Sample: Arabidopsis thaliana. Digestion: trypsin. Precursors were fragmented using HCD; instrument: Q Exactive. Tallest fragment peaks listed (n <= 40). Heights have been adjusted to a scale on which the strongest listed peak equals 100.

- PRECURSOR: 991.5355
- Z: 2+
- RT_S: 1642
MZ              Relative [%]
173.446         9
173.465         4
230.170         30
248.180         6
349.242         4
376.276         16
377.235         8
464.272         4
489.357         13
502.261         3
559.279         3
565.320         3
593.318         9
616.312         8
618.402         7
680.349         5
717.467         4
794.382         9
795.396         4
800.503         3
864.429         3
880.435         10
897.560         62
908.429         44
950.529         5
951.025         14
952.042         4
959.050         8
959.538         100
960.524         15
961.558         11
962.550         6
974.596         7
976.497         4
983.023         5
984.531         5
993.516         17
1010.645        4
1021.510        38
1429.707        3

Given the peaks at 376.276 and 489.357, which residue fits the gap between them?
They sit 113.081 apart, and that matches leucine or isoleucine (L/I) (residue mass 113.084).

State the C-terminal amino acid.
K (lysine).

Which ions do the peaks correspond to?
376.28 is y1, 489.36 is y2, 618.40 is y3, 717.47 is y4, 961.56 is y6, 377.24 is b1, 464.27 is b2, 593.32 is b3, 680.35 is b4, 794.38 is b5, 908.43 is b6, 1021.51 is b7, 800.50 is y5-CH4SO, 897.56 is y6-CH4SO, 1010.65 is y7-CH4SO, 1429.71 is b11-CH4SO, 349.24 is a1, 565.32 is a3, 880.44 is a6, 993.52 is a7, 959.54 is prec-CH4SO++, 983.02 is prec-NH3++, 230.17 is tag ion

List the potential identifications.
[TMT6plex]-FSESNNIPM[Oxidation]VELK[TMT6plex], confident

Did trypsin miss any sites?
None.